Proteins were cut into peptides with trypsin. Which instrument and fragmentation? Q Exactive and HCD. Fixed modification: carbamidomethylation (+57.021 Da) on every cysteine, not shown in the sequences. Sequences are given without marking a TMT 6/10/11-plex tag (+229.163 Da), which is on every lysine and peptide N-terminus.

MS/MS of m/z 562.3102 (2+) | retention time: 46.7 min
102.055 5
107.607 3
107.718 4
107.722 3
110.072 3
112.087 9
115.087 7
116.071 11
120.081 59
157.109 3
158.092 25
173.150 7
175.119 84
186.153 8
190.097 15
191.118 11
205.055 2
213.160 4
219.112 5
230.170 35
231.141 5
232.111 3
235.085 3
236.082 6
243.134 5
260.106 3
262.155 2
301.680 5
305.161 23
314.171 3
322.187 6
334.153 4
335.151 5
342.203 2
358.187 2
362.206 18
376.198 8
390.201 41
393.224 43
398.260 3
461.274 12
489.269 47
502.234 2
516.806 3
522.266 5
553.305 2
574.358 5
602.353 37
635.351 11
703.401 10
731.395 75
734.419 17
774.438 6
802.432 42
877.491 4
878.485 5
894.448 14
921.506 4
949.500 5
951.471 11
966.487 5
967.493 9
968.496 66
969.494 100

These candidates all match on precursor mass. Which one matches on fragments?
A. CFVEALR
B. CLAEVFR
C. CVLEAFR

Pick C, CVLEAFR. Matches (b and y ions) = 4 for A, 6 for B and 12 for C.

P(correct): 99%
Peaks accounted for:
102.055,immonium E
112.087,immonium R-NH3
120.081,immonium F
157.109,y1-H2O
158.092,y1-NH3
175.119,y1
191.118,int. AF-CO
213.160,int. VL
219.112,int. AF
230.170,intact tag
243.134,int. LE
305.161,y2-NH3
314.171,int. LEA
322.187,y2
342.203,int. VLE
362.206,a1
376.198,y3-NH3
390.201,b1
393.224,y3
461.274,a2
489.269,b2
522.266,y4
553.305,precursor-H2O++
574.358,a3
602.353,b3
635.351,y5
703.401,a4
731.395,b4
734.419,y6
774.438,a5
802.432,b5
921.506,a6
949.500,b6